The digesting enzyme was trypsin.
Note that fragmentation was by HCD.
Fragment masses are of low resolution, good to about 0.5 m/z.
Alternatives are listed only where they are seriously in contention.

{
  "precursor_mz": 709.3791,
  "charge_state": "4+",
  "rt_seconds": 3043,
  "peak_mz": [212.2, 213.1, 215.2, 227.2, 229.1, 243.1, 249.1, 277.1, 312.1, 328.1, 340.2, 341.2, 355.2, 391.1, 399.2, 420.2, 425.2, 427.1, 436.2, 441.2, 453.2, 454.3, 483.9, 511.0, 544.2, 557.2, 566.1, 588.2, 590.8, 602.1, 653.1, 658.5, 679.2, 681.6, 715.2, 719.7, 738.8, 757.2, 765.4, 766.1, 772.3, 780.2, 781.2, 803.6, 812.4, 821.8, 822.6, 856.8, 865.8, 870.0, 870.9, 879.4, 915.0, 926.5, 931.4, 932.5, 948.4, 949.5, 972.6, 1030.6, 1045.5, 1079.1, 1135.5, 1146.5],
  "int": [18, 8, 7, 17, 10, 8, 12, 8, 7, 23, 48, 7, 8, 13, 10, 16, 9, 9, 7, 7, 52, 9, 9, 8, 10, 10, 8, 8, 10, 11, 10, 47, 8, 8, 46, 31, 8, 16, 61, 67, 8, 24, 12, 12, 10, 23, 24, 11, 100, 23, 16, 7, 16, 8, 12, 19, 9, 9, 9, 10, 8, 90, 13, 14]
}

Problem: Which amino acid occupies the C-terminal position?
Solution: Lysine, K.

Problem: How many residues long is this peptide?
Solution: The peptide is 24 residues long.

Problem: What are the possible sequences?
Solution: LLPNQLPDDVSITLIDRNPYHC(cam)LK
Conf.: 99%
Not ruled out: -

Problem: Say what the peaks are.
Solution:
227.2 → b2
243.1 → y2-17
340.2 → b6^2+
420.2 → y3
557.2 → y4
566.1 → b5
658.5 → y10^2+
679.2 → b6
715.2 → y11^2+
719.7 → y18^3+
757.2 → y19^3+ or y12-17^2+
765.4 → y12^2+
821.8 → y13^2+
865.8 → y14^2+
915.0 → y15^2+
931.4 → y7
972.6 → y16^2+
1135.5 → y19^2+

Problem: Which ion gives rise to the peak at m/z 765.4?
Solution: Peak m/z 765.4 -> y12^2+: the last 12 residues (TLIDRNPYHCLK), charge 2+.